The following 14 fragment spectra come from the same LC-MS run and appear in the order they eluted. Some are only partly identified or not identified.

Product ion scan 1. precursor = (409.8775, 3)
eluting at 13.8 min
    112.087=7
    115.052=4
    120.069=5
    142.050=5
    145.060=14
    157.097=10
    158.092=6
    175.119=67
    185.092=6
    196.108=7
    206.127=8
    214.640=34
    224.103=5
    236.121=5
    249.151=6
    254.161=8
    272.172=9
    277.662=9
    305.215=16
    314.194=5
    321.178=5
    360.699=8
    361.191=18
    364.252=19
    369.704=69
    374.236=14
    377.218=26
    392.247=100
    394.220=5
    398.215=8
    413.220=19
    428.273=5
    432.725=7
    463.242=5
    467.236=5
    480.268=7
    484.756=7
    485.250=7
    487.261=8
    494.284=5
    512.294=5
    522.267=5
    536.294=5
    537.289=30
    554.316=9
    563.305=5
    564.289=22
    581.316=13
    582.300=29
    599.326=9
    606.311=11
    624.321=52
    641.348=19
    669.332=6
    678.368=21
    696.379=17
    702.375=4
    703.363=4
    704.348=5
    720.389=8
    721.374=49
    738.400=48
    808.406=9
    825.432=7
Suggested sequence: (+304.21)-SPSGS(+79.97)PRR
Chance of being right: 0.98
Calculated mass: 1226.6093 Da
Intensity explained: 51%
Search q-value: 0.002
Protein: Serine/arginine-rich splicing factor 7 (SRSF7, Q16629)
Position in protein: 223-230
Order not shown by the fragments: P2-S5, P6-R7
Ion assignments: 112.087 -> immonium R-NH3, 145.060 -> internal SG, 157.097 -> internal PS-CO, 158.092 -> y1-NH3+, 175.119 -> y1+, 185.092 -> internal PS, 206.127 -> y3-NH3++, 214.640 -> y3++, 249.151 -> y4-H3PO4++, 254.161 -> internal PR, 277.662 -> y5-H3PO4++, 305.215 -> whole tag, 314.194 -> y2-NH3+, 321.178 -> y6-H3PO4++, 364.252 -> a1+, 369.704 -> y7-H3PO4++, 377.218 -> parent-H3PO4+++, 392.247 -> b1+, 428.273 -> y3+, 554.316 -> y5-H3PO4+, 641.348 -> y6-H3PO4+, 702.375 -> b5-H3PO4+, 738.400 -> y7-H3PO4+

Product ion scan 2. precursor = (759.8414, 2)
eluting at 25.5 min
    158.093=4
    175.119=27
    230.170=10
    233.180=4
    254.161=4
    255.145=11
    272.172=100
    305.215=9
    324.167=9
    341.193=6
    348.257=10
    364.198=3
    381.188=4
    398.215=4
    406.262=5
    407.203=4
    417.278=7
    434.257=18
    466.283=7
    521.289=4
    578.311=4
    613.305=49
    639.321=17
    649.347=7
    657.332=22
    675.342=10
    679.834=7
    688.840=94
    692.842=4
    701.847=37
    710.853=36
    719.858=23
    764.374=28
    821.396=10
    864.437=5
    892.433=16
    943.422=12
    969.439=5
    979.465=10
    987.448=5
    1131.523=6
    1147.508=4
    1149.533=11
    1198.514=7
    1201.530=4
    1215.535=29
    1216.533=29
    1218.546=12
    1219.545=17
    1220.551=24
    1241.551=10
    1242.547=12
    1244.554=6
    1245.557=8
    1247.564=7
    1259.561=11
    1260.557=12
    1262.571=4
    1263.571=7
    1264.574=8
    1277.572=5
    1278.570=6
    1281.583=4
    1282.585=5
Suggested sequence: (+304.21)-ESGADGASTS(+79.97)PR
Chance of being right: 0.98
Calculated mass: 1517.6684 Da
Intensity explained: 38%
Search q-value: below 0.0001
Protein: Transcriptional adapter 3 (TADA3, O75528)
Position in protein: 289-300
Order not shown by the fragments: T9-S10
Ion assignments: 158.093 -> y1-NH3+, 175.119 -> y1+, 254.161 -> y2-H2O+, 255.145 -> y2-NH3+, 272.172 -> y2+, 305.215 -> whole tag, 341.193 -> y3-H3PO4+, 406.262 -> a1+, 434.257 -> b1+, 521.289 -> b2+, 578.311 -> b3+, 649.347 -> b4+, 657.332 -> y7-H3PO4+, 710.853 -> parent-H3PO4++, 764.374 -> b5+, 821.396 -> b6+, 864.437 -> a7+, 892.433 -> b7+, 979.465 -> b8+, 987.448 -> y11-H3PO4+, 1149.533 -> b10-H3PO4+

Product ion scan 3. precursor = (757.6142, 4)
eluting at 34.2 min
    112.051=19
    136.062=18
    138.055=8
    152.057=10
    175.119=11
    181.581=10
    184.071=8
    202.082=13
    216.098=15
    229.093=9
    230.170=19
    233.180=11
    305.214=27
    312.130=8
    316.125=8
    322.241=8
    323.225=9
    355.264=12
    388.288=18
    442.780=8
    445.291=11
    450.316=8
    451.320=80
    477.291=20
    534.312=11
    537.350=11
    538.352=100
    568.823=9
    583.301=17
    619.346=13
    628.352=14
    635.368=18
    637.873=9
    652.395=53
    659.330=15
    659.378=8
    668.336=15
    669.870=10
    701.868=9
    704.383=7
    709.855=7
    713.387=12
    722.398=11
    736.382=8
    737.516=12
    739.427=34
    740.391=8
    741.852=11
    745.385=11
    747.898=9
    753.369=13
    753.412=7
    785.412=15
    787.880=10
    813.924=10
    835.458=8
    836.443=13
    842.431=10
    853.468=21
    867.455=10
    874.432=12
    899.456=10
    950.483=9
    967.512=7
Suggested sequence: (+304.21)-K(+304.21)M(+15.99)S(+79.97)GGSTM(+15.99)SSGGGNTNNSNSK(+304.21)
Chance of being right: 0.98
Calculated mass: 3026.4256 Da
Intensity explained: 59%
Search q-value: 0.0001
Protein: LIM domain-binding protein 1 (LDB1, Q86U70)
Position in protein: 300-320
Order not shown by the fragments: S3-G5, S6-T15
Ion assignments: 184.071 -> internal NS-H2O, 202.082 -> internal NS, 216.098 -> internal NT, 229.093 -> internal NN, 305.214 -> whole tag, 316.125 -> internal NNS, 442.780 -> b2++, 451.320 -> y1+, 477.291 -> b3-H3PO4++, 534.312 -> b5-H3PO4++, 538.352 -> y2+, 583.301 -> b5++, 628.352 -> b7-H3PO4++, 635.368 -> y3-NH3+, 652.395 -> y3+, 668.336 -> b7-H2O++, 701.868 -> b8-H3PO4++, 722.398 -> y4-NH3+, 737.516 -> b1+, 739.427 -> y4+, 741.852 -> b8-H2O++, 745.385 -> b9-H3PO4++, 835.458 -> y5-H2O+, 836.443 -> y5-NH3+, 853.468 -> y5+, 874.432 -> b13-H3PO4++, 950.483 -> y6-NH3+, 967.512 -> y6+

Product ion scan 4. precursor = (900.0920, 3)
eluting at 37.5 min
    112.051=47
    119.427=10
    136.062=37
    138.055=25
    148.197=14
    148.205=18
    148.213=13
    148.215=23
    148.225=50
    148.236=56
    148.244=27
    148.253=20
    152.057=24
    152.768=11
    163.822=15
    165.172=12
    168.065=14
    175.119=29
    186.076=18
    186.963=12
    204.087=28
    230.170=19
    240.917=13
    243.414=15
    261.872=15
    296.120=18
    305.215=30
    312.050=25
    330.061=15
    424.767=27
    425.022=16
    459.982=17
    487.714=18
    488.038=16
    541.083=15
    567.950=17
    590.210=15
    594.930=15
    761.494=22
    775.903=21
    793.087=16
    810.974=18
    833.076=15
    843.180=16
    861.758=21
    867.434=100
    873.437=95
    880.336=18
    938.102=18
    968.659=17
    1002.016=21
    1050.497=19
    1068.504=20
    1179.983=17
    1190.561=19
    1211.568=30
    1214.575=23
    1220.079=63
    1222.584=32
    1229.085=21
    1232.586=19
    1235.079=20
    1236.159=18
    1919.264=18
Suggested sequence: (+304.21)-SRS(+79.97)TC(+57.02)GDSEVEEESPGK(+304.21)R
Chance of being right: 0.25
Runners-up: (+304.21)-S(+79.97)RSTC(+57.02)GDSEVEEESPGK(+304.21)R 0.20; (+304.21)-SRST(+79.97)C(+57.02)GDSEVEEESPGK(+304.21)R 0.10; something else 0.45
Too few site-determining ions to place the modification firmly.
Ion assignments for the first candidate: 175.119 -> y1+, 305.215 -> whole tag, 424.767 -> y5++, 761.494 -> y4+, 775.903 -> y11++, 867.434 -> parent-H3PO4+++, 1050.497 -> b7-H3PO4+

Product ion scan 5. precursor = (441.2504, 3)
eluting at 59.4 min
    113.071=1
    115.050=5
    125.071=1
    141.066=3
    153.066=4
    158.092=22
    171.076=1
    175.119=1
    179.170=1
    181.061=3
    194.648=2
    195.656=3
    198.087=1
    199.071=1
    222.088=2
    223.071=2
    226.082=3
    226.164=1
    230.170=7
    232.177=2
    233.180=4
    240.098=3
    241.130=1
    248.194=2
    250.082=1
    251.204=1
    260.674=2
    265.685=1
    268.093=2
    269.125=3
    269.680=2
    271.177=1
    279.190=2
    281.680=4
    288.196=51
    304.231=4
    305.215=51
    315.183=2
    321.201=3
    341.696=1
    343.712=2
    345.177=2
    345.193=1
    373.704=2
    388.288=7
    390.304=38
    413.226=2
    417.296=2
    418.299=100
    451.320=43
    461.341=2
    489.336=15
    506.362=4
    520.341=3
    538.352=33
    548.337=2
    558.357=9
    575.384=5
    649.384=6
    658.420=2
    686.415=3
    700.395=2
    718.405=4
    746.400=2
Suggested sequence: (+304.21)-LGST(+79.97)GAK(+304.21)
Chance of being right: 0.60
Runners-up: (+304.21)-LGS(+79.97)TGAK(+304.21) 0.10; something else 0.30
Too few site-determining ions to place the modification firmly.
Ion assignments for the first candidate: 226.164 -> y1++, 281.680 -> y3-NH3++, 305.215 -> whole tag, 390.304 -> a1+, 418.299 -> b1+, 451.320 -> y1+

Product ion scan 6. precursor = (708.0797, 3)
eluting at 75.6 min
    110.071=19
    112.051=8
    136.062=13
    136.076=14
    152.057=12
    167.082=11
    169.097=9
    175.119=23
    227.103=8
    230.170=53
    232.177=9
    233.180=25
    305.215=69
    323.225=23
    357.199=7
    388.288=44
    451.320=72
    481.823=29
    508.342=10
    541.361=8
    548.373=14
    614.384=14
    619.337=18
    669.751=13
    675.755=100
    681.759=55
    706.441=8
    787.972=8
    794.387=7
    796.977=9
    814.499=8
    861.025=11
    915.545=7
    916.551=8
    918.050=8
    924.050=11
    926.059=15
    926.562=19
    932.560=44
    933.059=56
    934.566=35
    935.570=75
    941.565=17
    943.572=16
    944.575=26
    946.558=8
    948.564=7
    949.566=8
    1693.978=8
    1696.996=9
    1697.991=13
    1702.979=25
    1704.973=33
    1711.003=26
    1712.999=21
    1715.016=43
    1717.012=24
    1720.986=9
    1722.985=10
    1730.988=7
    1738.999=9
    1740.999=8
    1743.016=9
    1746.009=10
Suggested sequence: (+304.21)-RK(+304.21)S(+79.97)FTSLYK(+304.21)
Chance of being right: 0.90
Calculated mass: 2121.2169 Da
Intensity explained: 16%
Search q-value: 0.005
Protein: Centrosomal protein of 170 kDa (CEP170, Q5SW79)
Position in protein: 956-964
Order not shown by the fragments: R1-F4, S6-L7
Ion assignments: 136.076 -> immonium Y, 305.215 -> whole tag, 451.320 -> y1+, 481.823 -> b3-H3PO4++, 614.384 -> y2+, 814.499 -> y4+, 915.545 -> y5+, 916.551 -> y5+ 13C

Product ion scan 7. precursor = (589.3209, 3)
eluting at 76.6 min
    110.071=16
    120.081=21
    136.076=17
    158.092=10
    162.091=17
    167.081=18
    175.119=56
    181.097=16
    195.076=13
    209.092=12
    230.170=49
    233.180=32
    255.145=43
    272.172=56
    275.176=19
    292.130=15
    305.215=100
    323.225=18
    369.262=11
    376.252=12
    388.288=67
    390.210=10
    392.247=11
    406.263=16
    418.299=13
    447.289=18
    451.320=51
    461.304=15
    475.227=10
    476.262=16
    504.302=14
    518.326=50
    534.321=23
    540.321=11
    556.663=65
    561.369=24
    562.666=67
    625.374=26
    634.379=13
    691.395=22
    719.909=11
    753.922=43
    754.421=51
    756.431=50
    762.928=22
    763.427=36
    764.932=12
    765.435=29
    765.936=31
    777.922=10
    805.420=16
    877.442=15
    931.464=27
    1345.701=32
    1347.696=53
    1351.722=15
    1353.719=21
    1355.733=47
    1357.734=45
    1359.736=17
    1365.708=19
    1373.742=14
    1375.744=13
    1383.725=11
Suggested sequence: (+304.21)-K(+304.21)GS(+79.97)SELGFPR
Chance of being right: 0.95
Calculated mass: 1764.9421 Da
Intensity explained: 26%
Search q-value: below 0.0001
Protein: RING finger protein 208 (RNF208, Q9H0X6)
Position in protein: 100-109
Order not shown by the fragments: G2-S3, S4-L6, G7-F8
Ion assignments: 120.081 -> immonium F, 158.092 -> y1-NH3+, 175.119 -> y1+, 255.145 -> y2-NH3+, 272.172 -> y2+, 305.215 -> whole tag, 369.262 -> b1++, 476.262 -> y4+, 540.321 -> b5-H3PO4++, 556.663 -> parent-H3PO4+++, 625.374 -> b7-H3PO4++, 805.420 -> y7+, 931.464 -> y9-H3PO4+

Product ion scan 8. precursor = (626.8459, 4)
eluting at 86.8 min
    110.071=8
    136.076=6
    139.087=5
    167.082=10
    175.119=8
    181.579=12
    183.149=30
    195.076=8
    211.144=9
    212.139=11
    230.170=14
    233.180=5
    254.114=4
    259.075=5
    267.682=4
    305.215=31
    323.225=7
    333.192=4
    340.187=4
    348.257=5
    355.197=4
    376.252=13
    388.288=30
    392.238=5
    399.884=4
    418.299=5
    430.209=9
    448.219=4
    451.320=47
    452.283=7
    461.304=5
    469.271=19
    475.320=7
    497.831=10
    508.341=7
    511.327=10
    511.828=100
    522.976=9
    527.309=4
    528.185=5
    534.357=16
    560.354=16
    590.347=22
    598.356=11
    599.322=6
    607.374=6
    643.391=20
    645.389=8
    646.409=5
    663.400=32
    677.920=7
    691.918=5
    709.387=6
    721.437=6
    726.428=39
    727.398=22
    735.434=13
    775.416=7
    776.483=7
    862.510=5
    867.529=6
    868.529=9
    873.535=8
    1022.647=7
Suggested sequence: (+304.21)-AVDK(+304.21)PPS(+79.97)PSPIEM(+15.99)K(+304.21)
Chance of being right: 0.98
Calculated mass: 2503.3579 Da
Intensity explained: 60%
Protein: BCL11 transcription factor A (BCL11A, Q9H165)
Position in protein: 80-93
Order not shown by the fragments: P6-S9, P10-I11
Ion assignments: 183.149 -> internal PI-CO, 211.144 -> internal PI, 305.215 -> whole tag, 340.187 -> internal PIE, 348.257 -> a1+, 355.197 -> y3-H2O++, 376.252 -> b1+, 451.320 -> y1+, 469.271 -> y5++, 475.320 -> b2+, 511.828 -> b4++, 534.357 -> y2-CH4SO+, 560.354 -> b5++, 590.347 -> b3+, 598.356 -> y2+, 643.391 -> b7-H3PO4++, 645.389 -> internal DK(+304.21)P, 663.400 -> y3-CH4SO+, 691.918 -> b8-H3PO4++, 709.387 -> y3-H2O+, 727.398 -> y3+, 735.434 -> b9-H3PO4++, 775.416 -> b9-H2O++, 776.483 -> y4-CH4SO+, 873.535 -> y5-CH4SO+, 1022.647 -> b4+

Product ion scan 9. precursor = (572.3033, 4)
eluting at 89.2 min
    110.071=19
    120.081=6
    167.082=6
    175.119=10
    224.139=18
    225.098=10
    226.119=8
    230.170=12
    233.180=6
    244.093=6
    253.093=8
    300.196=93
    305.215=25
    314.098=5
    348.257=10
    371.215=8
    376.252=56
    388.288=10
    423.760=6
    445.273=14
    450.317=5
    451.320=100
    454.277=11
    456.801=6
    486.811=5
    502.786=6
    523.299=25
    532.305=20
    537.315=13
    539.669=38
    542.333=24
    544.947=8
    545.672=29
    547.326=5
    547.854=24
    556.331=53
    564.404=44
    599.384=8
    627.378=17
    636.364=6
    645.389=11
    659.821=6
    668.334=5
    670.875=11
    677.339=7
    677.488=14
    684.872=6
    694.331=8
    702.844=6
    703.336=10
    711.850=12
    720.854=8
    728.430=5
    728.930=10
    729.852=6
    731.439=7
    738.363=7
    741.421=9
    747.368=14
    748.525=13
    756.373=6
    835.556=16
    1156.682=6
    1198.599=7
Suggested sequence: (+304.21)-AS(+79.97)SLNENVDHSALLK(+304.21)
Chance of being right: 0.60
Runners-up: (+304.21)-ASS(+79.97)LNENVDHSALLK(+304.21) 0.35
Too few site-determining ions to place the modification firmly.
Protein: Neurabin-2 (PPP1R9B, Q96SB3)
Position in protein: 98-112
Ion assignments for the first candidate: 110.071 -> immonium H, 305.215 -> whole tag, 348.257 -> a1+, 376.252 -> b1+, 445.273 -> b2-H3PO4+, 451.320 -> y1+, 486.811 -> y6++, 532.305 -> b3-H3PO4+, 564.404 -> y2+, 645.389 -> b4-H3PO4+, 677.339 -> b10-H3PO4++, 677.488 -> y3+, 720.854 -> b11-H3PO4++, 748.525 -> y4+, 756.373 -> b12-H3PO4++, 835.556 -> y5+

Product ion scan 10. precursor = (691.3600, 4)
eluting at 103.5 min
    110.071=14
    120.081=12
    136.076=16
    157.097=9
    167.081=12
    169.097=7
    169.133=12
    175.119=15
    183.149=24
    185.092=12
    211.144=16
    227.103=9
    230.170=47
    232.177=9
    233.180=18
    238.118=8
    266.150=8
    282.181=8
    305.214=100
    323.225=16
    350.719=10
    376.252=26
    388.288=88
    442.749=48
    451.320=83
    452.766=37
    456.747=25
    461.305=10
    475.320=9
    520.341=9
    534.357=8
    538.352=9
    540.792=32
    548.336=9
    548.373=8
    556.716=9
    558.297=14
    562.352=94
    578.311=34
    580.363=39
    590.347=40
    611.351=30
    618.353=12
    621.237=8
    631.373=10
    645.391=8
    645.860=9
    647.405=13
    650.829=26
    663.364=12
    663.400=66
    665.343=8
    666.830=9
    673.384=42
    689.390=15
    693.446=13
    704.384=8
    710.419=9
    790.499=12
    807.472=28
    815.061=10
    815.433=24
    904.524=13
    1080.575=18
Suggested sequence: (+304.21)-AAGGGAGS(+79.97)PPAPLAPSASGPPVC(+57.02)K(+304.21)
Chance of being right: 0.90
Calculated mass: 2761.4119 Da
Intensity explained: 29%
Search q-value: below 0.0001
Protein: Coiled-coil domain-containing protein 120 (CCDC120, Q96HB5)
Position in protein: 369-392
Order not shown by the fragments: A2-G5, G7-G19
Ion assignments: 266.150 -> internal PPA, 282.181 -> internal APL, 305.214 -> whole tag, 376.252 -> b1+, 451.320 -> y1+, 452.766 -> y5++, 611.351 -> y2+, 618.353 -> b5+, 689.390 -> b6+, 710.419 -> y3+, 807.472 -> y4+, 815.433 -> b8-H3PO4+, 904.524 -> y5+, 1080.575 -> b11-H3PO4+

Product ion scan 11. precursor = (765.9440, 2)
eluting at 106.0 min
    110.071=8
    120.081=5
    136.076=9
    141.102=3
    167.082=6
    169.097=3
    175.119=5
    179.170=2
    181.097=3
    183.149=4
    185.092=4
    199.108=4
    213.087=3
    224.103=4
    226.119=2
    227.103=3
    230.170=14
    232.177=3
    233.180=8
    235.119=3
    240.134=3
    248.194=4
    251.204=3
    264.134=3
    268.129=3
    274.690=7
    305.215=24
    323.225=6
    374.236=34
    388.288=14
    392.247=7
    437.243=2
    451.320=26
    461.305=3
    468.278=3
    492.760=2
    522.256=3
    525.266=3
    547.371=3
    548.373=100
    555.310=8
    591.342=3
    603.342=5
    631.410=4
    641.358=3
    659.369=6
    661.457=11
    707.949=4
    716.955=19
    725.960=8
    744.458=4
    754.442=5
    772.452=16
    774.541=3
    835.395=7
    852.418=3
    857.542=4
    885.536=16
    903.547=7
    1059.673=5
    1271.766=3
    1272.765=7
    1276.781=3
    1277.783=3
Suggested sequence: (+304.21)-S(+79.97)PSTLLPK(+304.21)
Chance of being right: 0.90
Runners-up: (+304.21)-SPS(+79.97)TLLPK(+304.21) 0.05
Too few site-determining ions to place the modification firmly.
Calculated mass: 1529.8715 Da
Intensity explained: 47%
Protein: Microtubule-associated protein 4 (MAP4, P27816)
Position in protein: 825-832
Order not shown by the fragments: P2-T4
Ion assignments for the first candidate: 167.082 -> internal PS-H2O, 185.092 -> internal PS, 305.215 -> whole tag, 451.320 -> y1+, 548.373 -> y2+, 659.369 -> b4-H3PO4+, 661.457 -> y3+, 716.955 -> parent-H3PO4++, 772.452 -> b5-H3PO4+, 774.541 -> y4+, 852.418 -> b5-H2O+, 885.536 -> b6-H3PO4+, 1059.673 -> y7+

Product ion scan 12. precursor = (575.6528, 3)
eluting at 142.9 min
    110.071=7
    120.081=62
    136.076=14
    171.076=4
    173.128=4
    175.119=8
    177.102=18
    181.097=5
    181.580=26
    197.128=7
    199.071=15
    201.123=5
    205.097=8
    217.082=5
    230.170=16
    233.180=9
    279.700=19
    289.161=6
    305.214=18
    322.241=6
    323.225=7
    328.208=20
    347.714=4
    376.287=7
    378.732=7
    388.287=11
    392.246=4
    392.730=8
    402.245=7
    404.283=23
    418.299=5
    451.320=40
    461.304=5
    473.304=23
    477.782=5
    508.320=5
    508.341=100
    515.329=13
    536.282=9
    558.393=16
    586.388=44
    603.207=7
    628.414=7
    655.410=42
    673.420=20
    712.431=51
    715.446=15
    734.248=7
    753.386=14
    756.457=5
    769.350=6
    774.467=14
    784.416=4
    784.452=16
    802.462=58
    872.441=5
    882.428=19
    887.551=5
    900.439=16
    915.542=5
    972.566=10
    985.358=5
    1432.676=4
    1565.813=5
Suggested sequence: (+304.21)-VS(+79.97)LSEIGFGK(+304.21)
Chance of being right: 0.99
Calculated mass: 1723.9407 Da
Intensity explained: 66%
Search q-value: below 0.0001
Protein: Cyclin-dependent kinase 16 (CDK16, Q00536)
Position in protein: 152-161
Order not shown by the fragments: S2-S4
Ion assignments: 120.081 -> immonium F, 173.128 -> internal LS-CO, 177.102 -> internal GF-CO, 199.071 -> internal SE-H2O, 201.123 -> internal LS, 205.097 -> internal GF, 217.082 -> internal SE, 305.214 -> whole tag, 328.208 -> y3++, 376.287 -> a1+, 404.283 -> b1+, 451.320 -> y1+, 473.304 -> b2-H3PO4+, 477.782 -> y6++, 508.341 -> y2+, 586.388 -> b3-H3PO4+, 655.410 -> y3+, 673.420 -> b4-H3PO4+, 712.431 -> y4+, 753.386 -> b4-H2O+, 802.462 -> b5-H3PO4+, 872.441 -> a5+, 882.428 -> b5-H2O+, 900.439 -> b5+, 915.542 -> b6-H3PO4+, 972.566 -> b7-H3PO4+

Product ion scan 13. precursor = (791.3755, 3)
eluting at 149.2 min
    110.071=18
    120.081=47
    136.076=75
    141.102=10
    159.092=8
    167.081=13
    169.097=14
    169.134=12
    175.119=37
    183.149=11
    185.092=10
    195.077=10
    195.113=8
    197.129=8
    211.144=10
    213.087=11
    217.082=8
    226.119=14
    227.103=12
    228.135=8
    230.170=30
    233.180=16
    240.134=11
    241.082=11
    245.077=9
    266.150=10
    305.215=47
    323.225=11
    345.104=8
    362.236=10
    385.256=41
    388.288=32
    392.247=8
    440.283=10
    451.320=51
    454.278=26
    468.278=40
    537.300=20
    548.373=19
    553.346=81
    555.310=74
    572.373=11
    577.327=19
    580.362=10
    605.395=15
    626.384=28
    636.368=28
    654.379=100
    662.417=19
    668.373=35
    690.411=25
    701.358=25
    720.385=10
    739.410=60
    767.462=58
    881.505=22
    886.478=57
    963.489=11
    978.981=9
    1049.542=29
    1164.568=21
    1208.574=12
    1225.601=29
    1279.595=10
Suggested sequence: (+304.21)-YSVLNNDDYFADVS(+79.97)PLR
Chance of being right: 0.99
Calculated mass: 2371.1058 Da
Intensity explained: 66%
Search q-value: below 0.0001
Protein: Lysine-rich nucleolar protein 1 (KNOP1, Q1ED39)
Position in protein: 29-45
Order not shown by the fragments: N6-D8, Y9-S14, P15-L16
Ion assignments: 120.081 -> immonium F, 136.076 -> immonium Y, 175.119 -> y1+, 183.149 -> internal PL-CO, 211.144 -> internal PL, 228.135 -> internal LN, 305.215 -> whole tag, 345.104 -> internal NDD, 385.256 -> y3+, 440.283 -> a1+, 454.278 -> y4-H3PO4+, 468.278 -> b1+, 537.300 -> b2-H2O+, 553.346 -> y5-H3PO4+, 555.310 -> b2+, 626.384 -> a3+, 636.368 -> b3-H2O+, 654.379 -> b3+, 668.373 -> y6-H3PO4+, 739.410 -> y7-H3PO4+, 767.462 -> b4+, 881.505 -> b5+, 886.478 -> y8-H3PO4+, 1049.542 -> y9-H3PO4+, 1164.568 -> y10-H3PO4+, 1208.574 -> b8-NH3+, 1225.601 -> b8+, 1279.595 -> y11-H3PO4+

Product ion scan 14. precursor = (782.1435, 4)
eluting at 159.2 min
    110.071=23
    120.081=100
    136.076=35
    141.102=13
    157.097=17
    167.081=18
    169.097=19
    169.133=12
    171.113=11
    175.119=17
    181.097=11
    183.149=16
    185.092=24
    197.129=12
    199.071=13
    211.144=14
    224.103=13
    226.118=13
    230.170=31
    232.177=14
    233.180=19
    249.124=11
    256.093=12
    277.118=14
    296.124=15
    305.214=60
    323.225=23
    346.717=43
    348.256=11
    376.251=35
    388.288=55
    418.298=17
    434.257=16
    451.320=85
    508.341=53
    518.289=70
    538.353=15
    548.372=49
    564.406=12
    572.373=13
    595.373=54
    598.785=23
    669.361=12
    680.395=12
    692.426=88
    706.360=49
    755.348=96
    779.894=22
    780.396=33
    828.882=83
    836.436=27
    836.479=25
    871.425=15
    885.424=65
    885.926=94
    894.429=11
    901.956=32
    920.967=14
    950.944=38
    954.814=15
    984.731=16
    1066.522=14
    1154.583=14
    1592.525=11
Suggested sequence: (+304.21)-SGS(+79.97)PRPTEPTDFLMLFEGSPSGK(+304.21)
Chance of being right: 0.90
Runners-up: (+304.21)-S(+79.97)GSPRPTEPTDFLMLFEGSPSGK(+304.21) 0.05
Too few site-determining ions to place the modification firmly.
Calculated mass: 3124.5437 Da
Intensity explained: 64%
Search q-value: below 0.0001
Protein: Centrosomal protein of 131 kDa (CEP131, Q9UPN4)
Position in protein: 87-109
Order not shown by the fragments: S1-E8, P9-D11, L15-E17, G18-S19
Ion assignments for the first candidate: 120.081 -> immonium F, 157.097 -> internal SP-CO, 167.081 -> internal SP-H2O, 185.092 -> internal SP, 249.124 -> internal FE-CO, 277.118 -> internal FE, 305.214 -> whole tag, 346.717 -> y4++, 451.320 -> y1+, 508.341 -> y2+, 518.289 -> b3-H3PO4+, 595.373 -> y3+, 598.785 -> b8++, 692.426 -> y4+, 706.360 -> b11-H3PO4++, 755.348 -> b11++, 779.894 -> b12-H3PO4++, 780.396 -> b12-H3PO4++ 13C, 828.882 -> b12++, 836.436 -> b13-H3PO4++, 836.479 -> y6+, 885.424 -> b13++, 885.926 -> b13++ 13C, 901.956 -> b14-H3PO4++, 950.944 -> b14++

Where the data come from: This sample is of Homo sapiens origin. The sample: material: cortical organoids. The digestion used trypsin. Spectra were acquired by HCD fragmentation; the instrument was Orbitrap Fusion Lumos.